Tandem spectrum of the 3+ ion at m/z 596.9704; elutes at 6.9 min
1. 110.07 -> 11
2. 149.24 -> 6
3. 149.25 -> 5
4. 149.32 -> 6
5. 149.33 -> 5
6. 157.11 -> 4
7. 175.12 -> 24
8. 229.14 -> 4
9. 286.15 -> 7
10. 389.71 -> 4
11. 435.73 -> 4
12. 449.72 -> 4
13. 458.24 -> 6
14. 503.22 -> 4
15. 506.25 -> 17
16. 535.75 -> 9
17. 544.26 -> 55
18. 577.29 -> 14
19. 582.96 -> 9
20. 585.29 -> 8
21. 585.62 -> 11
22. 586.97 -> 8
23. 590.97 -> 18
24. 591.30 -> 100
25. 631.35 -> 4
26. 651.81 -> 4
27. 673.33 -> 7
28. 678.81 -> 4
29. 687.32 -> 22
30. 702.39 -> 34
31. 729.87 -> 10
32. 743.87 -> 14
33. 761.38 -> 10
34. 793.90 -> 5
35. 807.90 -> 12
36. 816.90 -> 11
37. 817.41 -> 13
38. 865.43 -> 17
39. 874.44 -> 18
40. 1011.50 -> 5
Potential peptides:
* RGSRPSHHGDASGAIQR: 0.99
Modifications: none
Formula: C71H117N31O24
Theoretical neutral mass: 1787.8888 Da
Precursor mass error: +0.3 ppm
Explained intensity: 78%
Protein match: 40s ribosomal protein s19 (A0A0F7SGS6)
Protein's organism: Phaffia rhodozyma
Neutral mass: 1787.889 Da
Order taken from the database: G2-R4, P5-H7, G9-D10, S12-G13
Peak assignments: 110.07 imm H | 157.11 y1-H2O | 175.12 y1 | 229.14 b4++ | 286.15 y2-NH3 | 389.71 b7++ | 449.72 b8-NH3++ | 458.24 b8++ | 506.25 y10++ | 535.75 b10-NH3++ | 544.26 b10++ | 590.97 precursor-H2O+++ | 591.30 precursor-NH3+++ | 631.35 y6 | 651.81 b13++ | 678.81 b14-NH3++ | 687.32 b14++ | 702.39 y7 | 743.87 b15++ | 761.38 b7-NH3 | 807.90 b16++ | 816.90 y16++ | 817.41 y16++ isotope | 874.44 y9 | 1011.50 y10

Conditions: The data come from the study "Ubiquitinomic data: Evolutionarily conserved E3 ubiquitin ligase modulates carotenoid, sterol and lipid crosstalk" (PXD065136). Source species: Phaffia rhodozyma. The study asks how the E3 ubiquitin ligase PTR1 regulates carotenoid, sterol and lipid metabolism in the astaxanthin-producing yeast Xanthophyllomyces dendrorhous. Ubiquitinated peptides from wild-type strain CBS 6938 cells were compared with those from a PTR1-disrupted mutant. The sample: strain: CBS 6938; genotype: wild type; material: cells; time: 12 h culture; extract: K-ε-GG ubiquitin remnant peptide enrichment. Protein cleavage by trypsin. The mass spectrometer used was Q Exactive HF-X, with HCD as the fragmentation method.